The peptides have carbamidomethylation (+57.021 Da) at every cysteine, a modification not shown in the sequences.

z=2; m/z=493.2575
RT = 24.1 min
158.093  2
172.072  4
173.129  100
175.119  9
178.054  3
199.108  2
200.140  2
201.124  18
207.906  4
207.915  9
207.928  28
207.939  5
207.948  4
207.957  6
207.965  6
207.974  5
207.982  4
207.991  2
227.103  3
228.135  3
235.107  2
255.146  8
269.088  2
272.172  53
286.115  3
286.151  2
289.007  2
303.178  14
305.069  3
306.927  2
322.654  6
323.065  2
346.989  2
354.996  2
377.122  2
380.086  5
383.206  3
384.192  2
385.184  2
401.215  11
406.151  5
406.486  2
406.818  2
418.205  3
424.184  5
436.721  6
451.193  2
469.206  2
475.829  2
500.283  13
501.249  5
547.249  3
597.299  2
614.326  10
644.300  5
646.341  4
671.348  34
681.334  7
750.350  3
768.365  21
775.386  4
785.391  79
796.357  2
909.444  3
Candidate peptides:
#1 SLNGNVEPR: firm
Mods: none; Calculated mass: 984.4989 Da; Share of listed intensity explained: 68%; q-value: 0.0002; From protein: Isoform 3 of Autotaxin (Enpp2, Q9R1E6-3); Position in protein: 608-616; Organism: Mus musculus; Order not shown by the fragments: S1-L2
Peaks accounted for:
y1-NH3: 158.093
NG internal: 172.072
a2: 173.129
y1: 175.119
EP-CO internal: 199.108
LN-CO internal: 200.140
b2: 201.124
EP internal: 227.103
LN internal: 228.135
y2-NH3: 255.146
y2: 272.172
NGN internal: 286.115
y3-H2O: 383.206
y3-NH3: 384.192
NGNV internal: 385.184
y3: 401.215
b5-NH3: 469.206
y4: 500.283
y5-NH3: 597.299
y5: 614.326
y6: 671.348
y7-NH3: 768.365
y7: 785.391

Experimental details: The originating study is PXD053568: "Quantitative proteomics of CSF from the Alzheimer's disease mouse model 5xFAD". The sample was taken from Mus musculus. The study tests how amyloid pathology in the 5xFAD Alzheimer's disease mouse model changes the cerebrospinal fluid proteome, using an improved CSF collection method. CSF from 7-month-old 5xFAD mice and wild-type littermates (n = 5 each) was analysed by label-free LC-MS/MS with both data-dependent and data-independent acquisition. Experimental condition: material: cerebrospinal fluid. Cleavage enzyme: trypsin. Data were collected with HCD fragmentation on Q Exactive HF.